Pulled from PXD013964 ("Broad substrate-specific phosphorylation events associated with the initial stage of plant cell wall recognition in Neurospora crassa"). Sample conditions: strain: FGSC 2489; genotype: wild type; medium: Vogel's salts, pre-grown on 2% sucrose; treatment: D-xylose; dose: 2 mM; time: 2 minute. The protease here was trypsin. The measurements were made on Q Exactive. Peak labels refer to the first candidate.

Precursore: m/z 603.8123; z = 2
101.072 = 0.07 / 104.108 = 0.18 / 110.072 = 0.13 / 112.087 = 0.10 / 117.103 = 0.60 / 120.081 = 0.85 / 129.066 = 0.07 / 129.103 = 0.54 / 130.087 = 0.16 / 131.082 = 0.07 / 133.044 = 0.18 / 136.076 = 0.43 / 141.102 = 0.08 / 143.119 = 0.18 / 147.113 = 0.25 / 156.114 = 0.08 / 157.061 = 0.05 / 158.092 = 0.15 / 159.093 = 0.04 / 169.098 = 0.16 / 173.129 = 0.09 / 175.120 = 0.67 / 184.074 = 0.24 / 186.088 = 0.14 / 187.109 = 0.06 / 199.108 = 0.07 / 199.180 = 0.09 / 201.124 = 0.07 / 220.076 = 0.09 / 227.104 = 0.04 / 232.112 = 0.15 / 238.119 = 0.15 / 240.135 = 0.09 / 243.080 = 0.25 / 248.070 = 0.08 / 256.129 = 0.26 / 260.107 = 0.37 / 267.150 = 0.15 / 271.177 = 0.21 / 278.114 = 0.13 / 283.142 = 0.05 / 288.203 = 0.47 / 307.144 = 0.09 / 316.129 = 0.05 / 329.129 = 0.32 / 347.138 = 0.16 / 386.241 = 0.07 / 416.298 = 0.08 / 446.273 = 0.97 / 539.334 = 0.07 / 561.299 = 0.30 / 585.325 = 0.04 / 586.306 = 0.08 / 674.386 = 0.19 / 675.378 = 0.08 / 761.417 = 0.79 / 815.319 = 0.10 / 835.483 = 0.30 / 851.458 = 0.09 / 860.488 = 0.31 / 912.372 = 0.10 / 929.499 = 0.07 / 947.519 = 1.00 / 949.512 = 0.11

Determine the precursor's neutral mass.
Neutral mass = 2 × (m/z − 1.00728) = 1205.610 Da.

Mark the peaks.
947.519: y9; 446.273: y4; 761.417: y7; 175.120: y1; 288.203: y2; 260.107: b2; 329.129: b3-H2O; 860.488: y8; 561.299: y5; 271.177: y2-NH3; 674.386: y6; 133.044: Imm-C(cam); 347.138: b3; 169.098: int SV-H2O; 158.092: y1-NH3; 232.112: a2; 112.087: Imm-R-NH3; 220.076: int C(+57.02)S-CO; 173.129: int SI-CO; 248.070: int C(+57.02)S; 201.124: int SI; 929.499: y9-H2O; 187.109: int SV

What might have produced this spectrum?
VC(+57.02)SVSIDGTIR
Confidence: secure

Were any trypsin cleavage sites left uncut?
The peptide contains none.

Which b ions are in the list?
b2 and b3.